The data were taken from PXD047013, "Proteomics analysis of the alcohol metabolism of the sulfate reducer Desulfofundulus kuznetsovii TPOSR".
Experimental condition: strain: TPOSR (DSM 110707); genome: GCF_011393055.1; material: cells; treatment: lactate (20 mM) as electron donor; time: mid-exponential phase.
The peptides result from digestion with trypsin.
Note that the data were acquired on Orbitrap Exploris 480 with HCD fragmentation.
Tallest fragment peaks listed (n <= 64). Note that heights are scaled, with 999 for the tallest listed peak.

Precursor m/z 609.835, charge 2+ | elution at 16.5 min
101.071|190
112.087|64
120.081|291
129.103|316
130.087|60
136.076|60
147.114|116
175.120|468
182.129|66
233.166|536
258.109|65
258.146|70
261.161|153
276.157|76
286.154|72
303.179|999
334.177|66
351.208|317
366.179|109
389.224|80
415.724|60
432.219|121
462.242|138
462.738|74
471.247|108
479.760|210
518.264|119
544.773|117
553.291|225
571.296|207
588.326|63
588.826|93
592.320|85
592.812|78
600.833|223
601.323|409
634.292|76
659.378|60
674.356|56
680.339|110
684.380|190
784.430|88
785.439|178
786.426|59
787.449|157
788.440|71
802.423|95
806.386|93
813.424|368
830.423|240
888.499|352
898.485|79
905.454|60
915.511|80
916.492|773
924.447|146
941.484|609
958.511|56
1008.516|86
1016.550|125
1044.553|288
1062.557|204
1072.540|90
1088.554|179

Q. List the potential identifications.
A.
1. LFQEIREQR (very high)

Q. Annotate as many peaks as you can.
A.
  175.120 y1
  303.179 y2
  432.219 y3
  588.326 y4
  351.208 y5++
  958.511 y7
  479.760 y7++
  553.291 y8++
  261.161 b2
  389.224 b3
  518.264 b4
  787.449 b6
  916.492 b7
  1044.553 b8
  286.154 y2-NH3
  571.296 y4-NH3
  684.380 y5-NH3
  813.424 y6-NH3
  941.484 y7-NH3
  471.247 y7-NH3++
  1088.554 y8-NH3
  898.485 b7-H2O
  233.166 a2
  888.499 a7
  600.833 precursor-H2O++
  601.323 precursor-NH3++
  258.109 int(QE)
  101.071 immonium Q
  112.087 immonium R-NH3
  120.081 immonium F